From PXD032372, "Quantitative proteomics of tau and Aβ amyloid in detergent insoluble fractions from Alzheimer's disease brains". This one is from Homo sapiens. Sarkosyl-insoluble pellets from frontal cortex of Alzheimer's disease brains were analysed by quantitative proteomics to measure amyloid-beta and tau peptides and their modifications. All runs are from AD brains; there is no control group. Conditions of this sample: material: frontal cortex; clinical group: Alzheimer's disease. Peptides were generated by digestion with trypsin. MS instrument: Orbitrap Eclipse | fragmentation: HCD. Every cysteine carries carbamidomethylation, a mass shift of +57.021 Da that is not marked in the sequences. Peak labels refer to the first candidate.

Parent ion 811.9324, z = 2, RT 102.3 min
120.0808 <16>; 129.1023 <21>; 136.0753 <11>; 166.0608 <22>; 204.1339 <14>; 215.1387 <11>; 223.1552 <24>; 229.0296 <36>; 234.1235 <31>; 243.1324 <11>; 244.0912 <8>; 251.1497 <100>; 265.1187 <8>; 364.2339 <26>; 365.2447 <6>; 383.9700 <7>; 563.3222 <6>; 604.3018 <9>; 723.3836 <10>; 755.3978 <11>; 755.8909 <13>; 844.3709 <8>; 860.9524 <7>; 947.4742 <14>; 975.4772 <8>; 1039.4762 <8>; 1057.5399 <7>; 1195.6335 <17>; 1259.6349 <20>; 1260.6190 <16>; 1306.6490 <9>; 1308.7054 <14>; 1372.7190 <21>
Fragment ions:
ion	m/z
y2	204.1339
y5	563.3222
y11	1259.6349
y12	1372.7190
y13 2+	755.3978
b2	251.1497
b3	364.2339
b8	947.4742
b10 2+	604.3018
b11	1306.6490
y1-H2O	129.1023
y11-CH4SO	1195.6335
a2	223.1552
imm F	120.0808
Sequence: LHISDFSFLM(+15.99)VLGK 0.99
PTMs: oxidation on M10; Backbone bonds with an ion: 8 of 13; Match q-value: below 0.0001; Protein's organism: Homo sapiens; Measured neutral mass: 1621.850 Da